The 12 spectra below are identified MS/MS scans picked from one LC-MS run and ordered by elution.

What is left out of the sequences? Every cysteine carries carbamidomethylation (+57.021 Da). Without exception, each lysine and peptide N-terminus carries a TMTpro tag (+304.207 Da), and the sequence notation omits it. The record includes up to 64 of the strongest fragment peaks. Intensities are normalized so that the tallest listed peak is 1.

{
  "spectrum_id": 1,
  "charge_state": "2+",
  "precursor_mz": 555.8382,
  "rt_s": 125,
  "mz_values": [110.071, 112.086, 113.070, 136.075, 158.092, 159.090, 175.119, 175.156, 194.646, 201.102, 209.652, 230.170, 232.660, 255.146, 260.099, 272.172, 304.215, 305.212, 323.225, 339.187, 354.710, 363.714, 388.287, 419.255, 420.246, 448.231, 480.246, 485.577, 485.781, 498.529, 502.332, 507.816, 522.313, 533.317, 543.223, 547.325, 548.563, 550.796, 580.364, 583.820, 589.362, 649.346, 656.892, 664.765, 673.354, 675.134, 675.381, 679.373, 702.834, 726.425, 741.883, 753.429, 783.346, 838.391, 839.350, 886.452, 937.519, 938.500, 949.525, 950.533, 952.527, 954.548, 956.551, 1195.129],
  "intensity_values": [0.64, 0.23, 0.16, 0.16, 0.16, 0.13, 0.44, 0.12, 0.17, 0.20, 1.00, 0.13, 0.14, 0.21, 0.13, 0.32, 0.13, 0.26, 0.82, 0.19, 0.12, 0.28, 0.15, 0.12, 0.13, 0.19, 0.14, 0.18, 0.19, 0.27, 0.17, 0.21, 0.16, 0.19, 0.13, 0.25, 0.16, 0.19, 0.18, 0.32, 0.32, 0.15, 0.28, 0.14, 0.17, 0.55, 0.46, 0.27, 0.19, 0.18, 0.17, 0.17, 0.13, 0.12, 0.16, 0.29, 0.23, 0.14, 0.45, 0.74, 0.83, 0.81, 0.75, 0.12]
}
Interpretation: NGLHLPR (95%)
Mods: only the fixed ones
Molecular formula: C43[13C]7H84N14[15N]2O12
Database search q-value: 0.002
Fragment ions:
immonium H: 110.07
immonium R-NH3: 112.09
y1-NH3: 158.09
y1: 175.12
y2-NH3: 255.15
y2: 272.17
intact tag: 305.21
b4-H2O²⁺: 354.71
b4²⁺: 363.71
b1: 419.26
y4: 522.31
precursor-NH3²⁺: 547.33
b3: 589.36
b4: 726.43

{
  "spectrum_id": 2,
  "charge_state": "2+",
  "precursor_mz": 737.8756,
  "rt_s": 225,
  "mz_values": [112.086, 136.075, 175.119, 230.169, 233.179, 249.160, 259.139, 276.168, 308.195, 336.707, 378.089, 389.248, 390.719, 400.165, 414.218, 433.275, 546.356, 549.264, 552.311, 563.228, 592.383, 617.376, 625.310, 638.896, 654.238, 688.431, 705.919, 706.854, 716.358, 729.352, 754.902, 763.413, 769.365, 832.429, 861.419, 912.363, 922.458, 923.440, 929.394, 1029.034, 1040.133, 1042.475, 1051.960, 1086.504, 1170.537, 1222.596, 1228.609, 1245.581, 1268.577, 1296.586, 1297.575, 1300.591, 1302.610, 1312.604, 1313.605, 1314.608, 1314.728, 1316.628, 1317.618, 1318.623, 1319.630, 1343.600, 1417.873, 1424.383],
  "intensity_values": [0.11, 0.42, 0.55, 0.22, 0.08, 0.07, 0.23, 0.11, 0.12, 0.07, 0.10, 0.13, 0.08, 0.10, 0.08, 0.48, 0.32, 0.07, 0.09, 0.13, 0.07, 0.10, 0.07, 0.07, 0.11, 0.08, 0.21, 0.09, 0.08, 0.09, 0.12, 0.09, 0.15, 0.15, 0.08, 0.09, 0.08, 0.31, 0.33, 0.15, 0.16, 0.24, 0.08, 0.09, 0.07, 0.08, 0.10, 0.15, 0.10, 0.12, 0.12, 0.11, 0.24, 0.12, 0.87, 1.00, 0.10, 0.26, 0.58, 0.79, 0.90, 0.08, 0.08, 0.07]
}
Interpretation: QLCGCYLTR (99%)
Mods: only the fixed ones
Molecular formula: C56[13C]7H104N16[15N]2O18S2
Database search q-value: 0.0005
Fragment ions:
immonium R-NH3: 112.09
immonium Y: 136.08
y1: 175.12
y2-NH3: 259.14
y2: 276.17
CGC internal: 378.09
y3: 389.25
b1: 433.28
b2: 546.36
y4: 552.31
precursor-NH3²⁺: 729.35
b4: 763.41
y6: 769.37
y7-NH3: 912.36
b5: 923.44
y7: 929.39
y8: 1042.48
b6: 1086.50

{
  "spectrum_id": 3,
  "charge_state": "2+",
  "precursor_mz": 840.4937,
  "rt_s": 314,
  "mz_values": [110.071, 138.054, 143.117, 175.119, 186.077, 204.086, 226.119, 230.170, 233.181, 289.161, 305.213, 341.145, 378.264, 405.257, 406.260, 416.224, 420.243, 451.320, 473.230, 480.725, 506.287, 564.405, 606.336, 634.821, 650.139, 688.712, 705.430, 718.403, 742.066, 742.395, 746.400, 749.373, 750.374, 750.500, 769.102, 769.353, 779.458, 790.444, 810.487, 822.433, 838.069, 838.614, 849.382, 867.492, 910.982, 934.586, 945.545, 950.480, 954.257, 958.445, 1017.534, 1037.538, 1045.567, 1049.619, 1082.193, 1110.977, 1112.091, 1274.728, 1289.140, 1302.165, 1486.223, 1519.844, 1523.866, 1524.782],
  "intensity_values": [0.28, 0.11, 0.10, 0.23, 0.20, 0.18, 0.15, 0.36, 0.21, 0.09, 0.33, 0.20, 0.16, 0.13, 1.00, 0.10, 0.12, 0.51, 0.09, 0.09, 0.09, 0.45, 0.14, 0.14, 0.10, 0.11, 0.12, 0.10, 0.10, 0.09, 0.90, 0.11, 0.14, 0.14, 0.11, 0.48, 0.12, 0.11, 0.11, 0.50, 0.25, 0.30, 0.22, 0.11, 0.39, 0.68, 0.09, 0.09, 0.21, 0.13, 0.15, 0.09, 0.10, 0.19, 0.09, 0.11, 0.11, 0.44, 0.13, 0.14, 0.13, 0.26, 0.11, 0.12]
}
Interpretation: TPQDPSSVLK (99%)
Mods: only the fixed ones
Molecular formula: C62[13C]14H128N14[15N]4O23
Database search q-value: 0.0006
Fragment ions:
intact tag: 305.21
PQD internal: 341.15
a1: 378.26
b1: 406.26
y1: 451.32
y2: 564.41
a4: 718.40
b4: 746.40
y4: 750.50
y6: 934.59
b7: 1017.53
y7: 1049.62
y9: 1274.73

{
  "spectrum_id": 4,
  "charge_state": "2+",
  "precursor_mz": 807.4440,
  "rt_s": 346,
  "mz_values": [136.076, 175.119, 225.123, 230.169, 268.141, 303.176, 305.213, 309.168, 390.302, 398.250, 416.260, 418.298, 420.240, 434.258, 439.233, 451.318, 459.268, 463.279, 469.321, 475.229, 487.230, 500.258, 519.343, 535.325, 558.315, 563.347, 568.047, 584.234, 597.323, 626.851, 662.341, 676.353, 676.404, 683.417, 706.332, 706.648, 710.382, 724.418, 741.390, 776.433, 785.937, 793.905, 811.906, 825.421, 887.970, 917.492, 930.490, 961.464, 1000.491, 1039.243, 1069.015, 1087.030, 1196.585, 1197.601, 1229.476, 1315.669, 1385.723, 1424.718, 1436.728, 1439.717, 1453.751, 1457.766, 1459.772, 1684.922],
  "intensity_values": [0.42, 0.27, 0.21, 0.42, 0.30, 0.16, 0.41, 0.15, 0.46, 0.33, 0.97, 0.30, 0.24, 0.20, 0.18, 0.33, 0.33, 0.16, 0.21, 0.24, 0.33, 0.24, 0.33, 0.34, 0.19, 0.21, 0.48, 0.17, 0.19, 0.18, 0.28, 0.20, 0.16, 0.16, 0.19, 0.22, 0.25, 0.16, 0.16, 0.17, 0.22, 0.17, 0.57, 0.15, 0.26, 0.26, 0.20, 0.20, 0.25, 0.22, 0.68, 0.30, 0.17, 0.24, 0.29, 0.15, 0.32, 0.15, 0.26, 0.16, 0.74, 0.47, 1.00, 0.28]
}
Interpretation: ITYISNSDLQR (98%)
Mods: only the fixed ones
Molecular formula: C64[13C]7H117N17[15N]2O23
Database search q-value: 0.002
Fragment ions:
immonium Y: 136.08
y1: 175.12
y2: 303.18
intact tag: 305.21
a1: 390.30
y3-H2O: 398.25
y3: 416.26
b1: 418.30
b2: 519.34
y10: 1196.59

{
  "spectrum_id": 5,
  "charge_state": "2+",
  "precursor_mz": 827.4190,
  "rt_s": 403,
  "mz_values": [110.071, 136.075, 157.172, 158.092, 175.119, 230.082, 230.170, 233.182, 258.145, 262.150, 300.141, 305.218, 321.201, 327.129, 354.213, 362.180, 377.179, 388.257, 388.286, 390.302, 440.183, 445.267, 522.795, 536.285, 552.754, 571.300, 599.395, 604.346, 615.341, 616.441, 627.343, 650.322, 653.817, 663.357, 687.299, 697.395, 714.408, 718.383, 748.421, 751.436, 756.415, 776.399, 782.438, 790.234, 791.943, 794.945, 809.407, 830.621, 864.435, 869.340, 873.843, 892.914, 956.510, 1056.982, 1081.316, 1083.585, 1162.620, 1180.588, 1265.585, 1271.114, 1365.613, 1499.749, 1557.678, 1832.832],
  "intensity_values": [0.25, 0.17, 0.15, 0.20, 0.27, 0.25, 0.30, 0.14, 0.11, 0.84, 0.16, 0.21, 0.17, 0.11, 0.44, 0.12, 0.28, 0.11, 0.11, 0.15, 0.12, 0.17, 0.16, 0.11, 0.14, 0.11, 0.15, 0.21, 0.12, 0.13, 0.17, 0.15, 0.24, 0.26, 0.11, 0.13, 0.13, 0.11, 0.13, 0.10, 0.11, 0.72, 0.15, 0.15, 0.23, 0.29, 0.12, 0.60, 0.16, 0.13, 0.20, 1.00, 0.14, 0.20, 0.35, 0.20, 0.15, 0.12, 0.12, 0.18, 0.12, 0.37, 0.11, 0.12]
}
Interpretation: GTCWLNIQDSR (90%)
Mods: only the fixed ones
Molecular formula: C64[13C]7H113N19[15N]2O22S
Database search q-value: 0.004
Fragment ions:
y1-NH3: 158.09
y1: 175.12
y2: 262.15
y3: 377.18
b2-H2O: 445.27
b4: 809.41

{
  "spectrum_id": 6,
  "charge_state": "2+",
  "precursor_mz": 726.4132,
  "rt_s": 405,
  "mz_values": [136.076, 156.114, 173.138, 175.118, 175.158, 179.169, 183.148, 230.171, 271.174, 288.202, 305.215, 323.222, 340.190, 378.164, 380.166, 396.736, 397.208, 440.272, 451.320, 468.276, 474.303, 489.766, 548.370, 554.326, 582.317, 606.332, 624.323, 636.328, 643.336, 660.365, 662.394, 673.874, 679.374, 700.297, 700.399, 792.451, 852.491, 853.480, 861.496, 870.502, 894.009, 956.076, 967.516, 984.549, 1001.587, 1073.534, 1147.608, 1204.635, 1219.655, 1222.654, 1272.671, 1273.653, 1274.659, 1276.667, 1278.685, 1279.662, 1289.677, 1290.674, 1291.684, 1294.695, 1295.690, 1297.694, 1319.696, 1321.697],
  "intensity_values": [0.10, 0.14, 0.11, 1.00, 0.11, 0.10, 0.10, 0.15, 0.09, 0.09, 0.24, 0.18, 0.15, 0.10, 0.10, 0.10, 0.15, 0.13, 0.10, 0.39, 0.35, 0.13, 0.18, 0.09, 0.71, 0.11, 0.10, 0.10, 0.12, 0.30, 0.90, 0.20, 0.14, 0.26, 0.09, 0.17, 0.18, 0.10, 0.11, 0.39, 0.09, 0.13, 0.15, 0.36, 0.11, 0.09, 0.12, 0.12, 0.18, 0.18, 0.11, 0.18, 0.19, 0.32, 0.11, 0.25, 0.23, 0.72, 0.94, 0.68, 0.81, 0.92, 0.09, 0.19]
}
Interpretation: YNPIGESVLR (99%)
Mods: only the fixed ones
Molecular formula: C59[13C]7H107N15[15N]2O19
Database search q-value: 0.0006
Fragment ions:
immonium Y: 136.08
y1: 175.12
y2-NH3: 271.17
y2: 288.20
intact tag: 305.22
PIGE internal: 397.21
b1: 468.28
y4: 474.30
a2: 554.33
b2: 582.32
y6-NH3: 643.34
y6: 660.37
b3: 679.37
b4: 792.45
y8-H2O: 852.49
y8-NH3: 853.48
y8: 870.50
y9-NH3: 967.52
y9: 984.55

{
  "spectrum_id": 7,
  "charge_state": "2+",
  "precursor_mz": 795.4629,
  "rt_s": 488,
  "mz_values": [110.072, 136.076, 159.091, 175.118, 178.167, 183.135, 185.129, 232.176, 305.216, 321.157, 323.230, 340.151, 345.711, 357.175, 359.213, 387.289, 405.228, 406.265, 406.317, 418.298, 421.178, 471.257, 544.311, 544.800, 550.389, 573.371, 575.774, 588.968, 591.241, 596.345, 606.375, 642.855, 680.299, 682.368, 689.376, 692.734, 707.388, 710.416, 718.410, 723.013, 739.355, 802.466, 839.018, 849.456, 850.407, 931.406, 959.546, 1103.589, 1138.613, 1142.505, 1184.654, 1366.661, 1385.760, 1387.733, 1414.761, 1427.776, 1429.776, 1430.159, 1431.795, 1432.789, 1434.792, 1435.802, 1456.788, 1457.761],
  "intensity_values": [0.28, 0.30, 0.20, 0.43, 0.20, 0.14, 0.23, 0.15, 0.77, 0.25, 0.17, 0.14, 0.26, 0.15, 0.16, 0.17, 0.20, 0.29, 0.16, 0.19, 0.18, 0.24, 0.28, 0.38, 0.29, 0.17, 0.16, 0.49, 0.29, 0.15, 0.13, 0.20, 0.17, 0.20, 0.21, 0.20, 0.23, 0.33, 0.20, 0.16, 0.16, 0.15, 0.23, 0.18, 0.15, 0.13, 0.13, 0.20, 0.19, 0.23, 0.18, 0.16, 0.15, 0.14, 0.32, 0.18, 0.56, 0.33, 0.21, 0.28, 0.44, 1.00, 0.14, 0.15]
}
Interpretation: TGPELSQLTALR (90%)
Mods: only the fixed ones
Molecular formula: C63[13C]7H121N17[15N]2O22
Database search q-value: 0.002
Fragment ions:
y1: 175.12
intact tag: 305.22
b1: 406.27
y5: 573.37
b4: 689.38
b5: 802.47
y11: 1184.65

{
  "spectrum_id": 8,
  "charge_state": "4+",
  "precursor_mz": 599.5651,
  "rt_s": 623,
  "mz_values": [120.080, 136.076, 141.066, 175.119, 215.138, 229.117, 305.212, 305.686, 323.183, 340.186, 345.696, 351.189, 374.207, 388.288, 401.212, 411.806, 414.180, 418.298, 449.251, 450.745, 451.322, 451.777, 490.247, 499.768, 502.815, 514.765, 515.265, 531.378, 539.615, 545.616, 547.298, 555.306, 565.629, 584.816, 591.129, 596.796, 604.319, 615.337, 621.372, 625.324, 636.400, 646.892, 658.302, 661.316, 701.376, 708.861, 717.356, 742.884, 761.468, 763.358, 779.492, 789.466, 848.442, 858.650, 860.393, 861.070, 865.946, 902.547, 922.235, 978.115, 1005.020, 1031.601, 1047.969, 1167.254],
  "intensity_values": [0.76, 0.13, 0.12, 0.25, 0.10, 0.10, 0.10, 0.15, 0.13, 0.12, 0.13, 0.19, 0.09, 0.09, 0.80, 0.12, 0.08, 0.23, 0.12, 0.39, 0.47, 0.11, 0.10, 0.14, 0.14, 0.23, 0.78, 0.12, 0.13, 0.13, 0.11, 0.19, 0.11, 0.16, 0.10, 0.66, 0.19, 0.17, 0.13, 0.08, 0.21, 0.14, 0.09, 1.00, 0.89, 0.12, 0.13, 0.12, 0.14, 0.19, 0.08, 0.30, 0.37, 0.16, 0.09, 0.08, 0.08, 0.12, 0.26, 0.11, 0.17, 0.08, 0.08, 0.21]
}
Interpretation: GSSHQVEYEILFPGCVLR (99%)
Mods: only the fixed ones
Molecular formula: C101[13C]7H168N26[15N]2O31S
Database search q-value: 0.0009
Fragment ions:
immonium F: 120.08
immonium Y: 136.08
y1: 175.12
VE internal: 229.12
intact tag: 305.21
y6²⁺: 351.19
b5²⁺: 401.21
PGCV internal: 414.18
b6²⁺: 450.75
b7²⁺: 515.27
y4: 547.30
b8²⁺: 596.80
y5: 604.32
b9²⁺: 661.32
y6: 701.38
b10-H2O²⁺: 708.86
y7: 848.44

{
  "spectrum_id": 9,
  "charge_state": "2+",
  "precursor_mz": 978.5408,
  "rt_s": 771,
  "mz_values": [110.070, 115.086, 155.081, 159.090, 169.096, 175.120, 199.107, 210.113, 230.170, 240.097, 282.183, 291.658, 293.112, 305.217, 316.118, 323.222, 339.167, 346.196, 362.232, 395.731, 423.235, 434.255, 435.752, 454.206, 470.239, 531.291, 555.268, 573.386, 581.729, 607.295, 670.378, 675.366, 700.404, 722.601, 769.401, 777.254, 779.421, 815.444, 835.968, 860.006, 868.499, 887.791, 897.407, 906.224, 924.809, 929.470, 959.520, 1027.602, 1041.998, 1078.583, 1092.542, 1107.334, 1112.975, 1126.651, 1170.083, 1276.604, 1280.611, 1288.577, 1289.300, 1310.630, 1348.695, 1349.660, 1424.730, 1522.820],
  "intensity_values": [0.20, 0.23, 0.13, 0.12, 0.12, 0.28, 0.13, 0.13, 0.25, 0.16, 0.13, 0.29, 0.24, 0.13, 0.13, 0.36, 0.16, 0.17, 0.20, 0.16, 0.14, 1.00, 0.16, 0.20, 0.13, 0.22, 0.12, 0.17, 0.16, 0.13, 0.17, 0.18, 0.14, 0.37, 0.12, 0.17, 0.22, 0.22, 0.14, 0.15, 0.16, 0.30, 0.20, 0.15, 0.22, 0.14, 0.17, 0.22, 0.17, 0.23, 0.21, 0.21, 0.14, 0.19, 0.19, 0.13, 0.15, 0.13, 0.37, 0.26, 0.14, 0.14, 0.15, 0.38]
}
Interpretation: EPNGLIVLYEVSYR (90%)
Mods: only the fixed ones
Molecular formula: C84[13C]7H143N19[15N]2O26
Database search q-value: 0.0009
Fragment ions:
y1: 175.12
b1: 434.26
b5: 815.44
y7: 929.47
b7: 1027.60
y13: 1522.82

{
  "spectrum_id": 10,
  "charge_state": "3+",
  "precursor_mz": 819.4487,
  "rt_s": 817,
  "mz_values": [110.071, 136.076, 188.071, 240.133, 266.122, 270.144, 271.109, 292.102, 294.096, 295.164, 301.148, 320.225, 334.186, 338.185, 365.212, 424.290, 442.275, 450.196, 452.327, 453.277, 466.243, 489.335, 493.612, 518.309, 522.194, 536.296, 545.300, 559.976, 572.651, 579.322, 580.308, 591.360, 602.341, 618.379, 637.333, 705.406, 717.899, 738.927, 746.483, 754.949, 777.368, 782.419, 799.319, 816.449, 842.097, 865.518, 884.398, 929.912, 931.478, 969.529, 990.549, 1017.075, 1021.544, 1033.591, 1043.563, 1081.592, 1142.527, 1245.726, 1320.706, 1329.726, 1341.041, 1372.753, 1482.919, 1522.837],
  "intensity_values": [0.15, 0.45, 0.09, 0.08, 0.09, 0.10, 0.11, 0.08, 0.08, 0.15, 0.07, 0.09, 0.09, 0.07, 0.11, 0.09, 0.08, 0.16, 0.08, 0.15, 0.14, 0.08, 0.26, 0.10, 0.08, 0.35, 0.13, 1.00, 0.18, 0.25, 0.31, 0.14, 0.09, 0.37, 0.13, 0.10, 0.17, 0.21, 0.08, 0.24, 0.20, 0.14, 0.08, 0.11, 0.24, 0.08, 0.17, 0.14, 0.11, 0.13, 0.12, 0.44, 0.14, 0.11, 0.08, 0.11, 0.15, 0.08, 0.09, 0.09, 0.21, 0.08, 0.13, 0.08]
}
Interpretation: ISSHSDLLALHQALELEYL (90%)
Mods: only the fixed ones
Molecular formula: C105[13C]7H179N25[15N]2O34
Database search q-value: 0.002
Fragment ions:
immonium H: 110.07
immonium Y: 136.08
y2: 295.16
b4²⁺: 365.21
b6²⁺: 466.24
b8²⁺: 579.32
b5: 816.45
b6: 931.48
b16²⁺: 1017.08
b17²⁺: 1081.59

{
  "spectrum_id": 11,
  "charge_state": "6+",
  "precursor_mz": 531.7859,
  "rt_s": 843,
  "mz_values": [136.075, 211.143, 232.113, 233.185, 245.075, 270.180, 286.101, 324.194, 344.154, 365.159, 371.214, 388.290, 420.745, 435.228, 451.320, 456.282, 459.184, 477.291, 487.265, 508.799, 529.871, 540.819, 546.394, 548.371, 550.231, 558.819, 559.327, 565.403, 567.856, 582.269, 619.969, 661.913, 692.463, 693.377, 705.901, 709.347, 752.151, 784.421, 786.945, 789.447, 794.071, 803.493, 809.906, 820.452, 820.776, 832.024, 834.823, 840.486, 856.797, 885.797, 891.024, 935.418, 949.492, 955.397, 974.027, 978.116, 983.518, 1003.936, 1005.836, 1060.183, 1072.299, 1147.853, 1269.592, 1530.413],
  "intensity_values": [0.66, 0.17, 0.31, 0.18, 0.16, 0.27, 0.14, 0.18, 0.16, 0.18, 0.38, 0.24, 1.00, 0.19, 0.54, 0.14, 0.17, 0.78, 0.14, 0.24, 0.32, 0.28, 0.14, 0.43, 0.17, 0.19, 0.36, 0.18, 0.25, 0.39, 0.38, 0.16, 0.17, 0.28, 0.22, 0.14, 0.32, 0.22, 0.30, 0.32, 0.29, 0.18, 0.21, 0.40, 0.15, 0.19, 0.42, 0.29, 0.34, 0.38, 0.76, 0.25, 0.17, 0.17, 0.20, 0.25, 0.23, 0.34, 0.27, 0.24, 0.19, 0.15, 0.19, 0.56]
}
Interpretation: HGLEVIYMIEPIDEYCVQQLK (90%)
Mods: only the fixed ones
Molecular formula: C132[13C]14H231N29[15N]4O41S2
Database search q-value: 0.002
Fragment ions:
immonium Y: 136.08
b4²⁺: 371.21
b5²⁺: 420.75
y1: 451.32
b6²⁺: 477.29
y2-H2O: 546.39
b7²⁺: 558.82
y3: 692.46
y4-NH3: 803.49
b5: 840.49

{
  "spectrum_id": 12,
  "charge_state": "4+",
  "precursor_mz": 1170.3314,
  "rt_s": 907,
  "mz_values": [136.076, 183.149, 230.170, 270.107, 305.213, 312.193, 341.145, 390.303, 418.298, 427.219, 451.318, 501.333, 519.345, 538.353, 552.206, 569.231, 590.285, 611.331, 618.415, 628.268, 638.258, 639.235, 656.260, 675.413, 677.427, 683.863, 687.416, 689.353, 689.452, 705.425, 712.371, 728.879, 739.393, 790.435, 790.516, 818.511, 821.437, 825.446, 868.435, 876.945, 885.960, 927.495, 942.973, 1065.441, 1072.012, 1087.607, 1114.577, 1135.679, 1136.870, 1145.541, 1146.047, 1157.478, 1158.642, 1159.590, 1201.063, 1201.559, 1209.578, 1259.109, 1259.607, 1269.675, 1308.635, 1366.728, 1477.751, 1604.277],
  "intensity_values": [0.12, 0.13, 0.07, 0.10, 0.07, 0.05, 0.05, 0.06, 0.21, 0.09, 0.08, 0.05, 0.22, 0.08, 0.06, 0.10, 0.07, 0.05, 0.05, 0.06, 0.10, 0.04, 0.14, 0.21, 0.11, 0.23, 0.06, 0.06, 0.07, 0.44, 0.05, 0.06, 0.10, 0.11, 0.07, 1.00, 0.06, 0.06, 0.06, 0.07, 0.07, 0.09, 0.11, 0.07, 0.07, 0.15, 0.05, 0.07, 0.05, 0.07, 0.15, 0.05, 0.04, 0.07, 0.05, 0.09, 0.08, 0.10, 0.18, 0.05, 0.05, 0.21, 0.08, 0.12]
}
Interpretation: LTWIPGDANNSPITDYVVQFEEDQFQPGVWHDHSK (99%)
Mods: only the fixed ones
Molecular formula: C201[13C]14H311N49[15N]4O64
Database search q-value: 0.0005
Fragment ions:
immonium Y: 136.08
PGD internal: 270.11
intact tag: 305.21
PIT internal: 312.19
PGDA internal: 341.15
a1: 390.30
b1: 418.30
PITD internal: 427.22
y1: 451.32
b2-H2O: 501.33
b2: 519.35
y2: 538.35
PGDANN internal: 569.23
PITDY internal: 590.29
y3: 675.41
a3: 677.43
y9²⁺: 683.86
b3-H2O: 687.42
PITDYV internal: 689.35
b3: 705.43
y4: 790.44
a4: 790.52
b4: 818.51
y11²⁺: 821.44
y12-NH3²⁺: 876.95
y5: 927.50
y13²⁺: 942.97
y15²⁺: 1072.01
b7: 1087.61
y16²⁺: 1145.54
y16²⁺ isotope: 1146.05
b8: 1158.64
y17-NH3²⁺: 1201.06
y17-NH3²⁺ isotope: 1201.56
y17²⁺: 1209.58
y18²⁺: 1259.11
y18²⁺ isotope: 1259.61
y8: 1269.68
y19²⁺: 1308.64
y9: 1366.73
y10-NH3: 1477.75

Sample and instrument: In terms of species, the sample is from Homo sapiens. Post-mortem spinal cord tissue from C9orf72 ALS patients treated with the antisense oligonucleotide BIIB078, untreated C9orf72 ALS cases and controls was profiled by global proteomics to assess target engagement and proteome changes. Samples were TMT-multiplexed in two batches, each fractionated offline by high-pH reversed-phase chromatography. The sample: run type: fraction series; material: spinal cord tissue; extract: high-pH reversed-phase peptide fraction; fraction: 87. Proteolysis: trypsin. MS/MS on Orbitrap Astral, fragmentation by HCD.